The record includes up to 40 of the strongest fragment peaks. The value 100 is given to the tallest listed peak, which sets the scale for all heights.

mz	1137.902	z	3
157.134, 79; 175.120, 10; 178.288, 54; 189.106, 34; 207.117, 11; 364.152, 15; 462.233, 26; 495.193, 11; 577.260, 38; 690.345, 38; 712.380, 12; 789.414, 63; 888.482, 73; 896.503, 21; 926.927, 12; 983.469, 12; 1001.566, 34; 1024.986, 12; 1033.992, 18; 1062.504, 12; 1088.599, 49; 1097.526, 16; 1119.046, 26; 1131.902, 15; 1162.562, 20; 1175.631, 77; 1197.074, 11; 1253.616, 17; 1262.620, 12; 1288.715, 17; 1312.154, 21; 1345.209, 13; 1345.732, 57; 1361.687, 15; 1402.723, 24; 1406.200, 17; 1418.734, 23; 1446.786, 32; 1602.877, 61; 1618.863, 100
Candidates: {"FTDMIDGQTITRQTDELTGLSSLVVLDSAER": 0.90}
PTMs: none | Cleavages seen: 17 of 30 | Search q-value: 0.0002 | Organism: Escherichia coli | Neutral mass: 3410.684 Da
Labelled peaks:
157.134, 79 [?]; 175.120, 10 [y1]; 178.288, 54 [?]; 189.106, 34 [?]; 207.117, 11 [?]; 364.152, 15 [b3]; 462.233, 26 [y4]; 495.193, 11 [b4]; 577.260, 38 [y5]; 690.345, 38 [y6]; 712.380, 12 [?]; 789.414, 63 [y7]; 888.482, 73 [y8]; 896.503, 21 [?]; 926.927, 12 [b16 2+]; 983.469, 12 [b17 2+]; 1001.566, 34 [y9]; 1024.986, 12 [b18-H2O 2+]; 1033.992, 18 [b18 2+]; 1062.504, 12 [b19 2+]; 1088.599, 49 [y10]; 1097.526, 16 [?]; 1119.046, 26 [b20 2+]; 1131.902, 15 [parent-H2O 3+]; 1162.562, 20 [b21 2+]; 1175.631, 77 [y11]; 1197.074, 11 [b22-H2O 2+]; 1253.616, 17 [b23-H2O 2+]; 1262.620, 12 [b23 2+]; 1288.715, 17 [y12]; 1312.154, 21 [b24 2+]; 1345.209, 13 [y25 2+]; 1345.732, 57 [y13]; 1361.687, 15 [b25 2+]; 1402.723, 24 [y26 2+]; 1406.200, 17 [?]; 1418.734, 23 [?]; 1446.786, 32 [y14]; 1602.877, 61 [?]; 1618.863, 100 [?]

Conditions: Organism(s): Escherichia coli. Recorded for this sample: fraction: peptide SEC fraction 6. Enzyme used for proteolysis: trypsin. Note that the data were acquired on Orbitrap Fusion Lumos with HCD fragmentation.